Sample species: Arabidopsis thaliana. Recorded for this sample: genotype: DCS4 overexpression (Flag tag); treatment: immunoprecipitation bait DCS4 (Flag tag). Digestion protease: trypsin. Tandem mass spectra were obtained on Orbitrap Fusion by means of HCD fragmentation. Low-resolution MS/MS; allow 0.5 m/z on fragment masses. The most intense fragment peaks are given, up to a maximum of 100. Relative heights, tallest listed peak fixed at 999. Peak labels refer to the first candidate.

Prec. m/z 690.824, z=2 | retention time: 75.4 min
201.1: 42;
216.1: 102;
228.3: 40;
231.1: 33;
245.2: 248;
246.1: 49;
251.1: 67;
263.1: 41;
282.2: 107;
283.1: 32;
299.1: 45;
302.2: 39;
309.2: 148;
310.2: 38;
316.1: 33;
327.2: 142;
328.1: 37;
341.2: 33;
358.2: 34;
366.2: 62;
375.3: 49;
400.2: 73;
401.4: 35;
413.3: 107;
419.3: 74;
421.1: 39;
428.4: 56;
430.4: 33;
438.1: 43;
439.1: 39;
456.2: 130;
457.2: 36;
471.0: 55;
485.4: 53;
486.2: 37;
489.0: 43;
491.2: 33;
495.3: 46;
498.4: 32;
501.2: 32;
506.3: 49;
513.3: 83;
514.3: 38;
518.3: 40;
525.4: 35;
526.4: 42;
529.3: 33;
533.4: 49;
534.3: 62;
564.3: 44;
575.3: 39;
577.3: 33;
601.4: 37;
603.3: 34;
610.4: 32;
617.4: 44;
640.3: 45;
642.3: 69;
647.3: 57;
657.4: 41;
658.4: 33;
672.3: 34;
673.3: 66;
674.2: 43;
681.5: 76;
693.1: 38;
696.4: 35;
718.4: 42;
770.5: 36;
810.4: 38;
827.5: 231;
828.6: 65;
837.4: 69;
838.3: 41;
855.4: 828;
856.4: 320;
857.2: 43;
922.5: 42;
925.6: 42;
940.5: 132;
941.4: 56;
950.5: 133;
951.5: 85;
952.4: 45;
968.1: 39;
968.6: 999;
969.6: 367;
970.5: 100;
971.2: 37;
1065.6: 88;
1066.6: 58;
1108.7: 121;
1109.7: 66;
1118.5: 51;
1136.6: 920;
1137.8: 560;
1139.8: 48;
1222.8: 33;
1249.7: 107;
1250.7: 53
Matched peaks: 506.3 = y4, 968.6 = y8, 1065.6 = y9 +P, 1136.6 = y10 +A, 316.1 = b3 +EDA, 413.3 = b4 +P, 1249.7 = b11, 950.5 = y8-H2O, 245.2 = b2 or y2, 951.5 = y8-H2O M+1, 969.6 = y8 M+1, 1066.6 = y9 M+1, 1250.7 = b11 M+1
Top candidate: EDAPNANYFNLL [80%]; something else [20%]
Precursor neutral mass: 1379.633 Da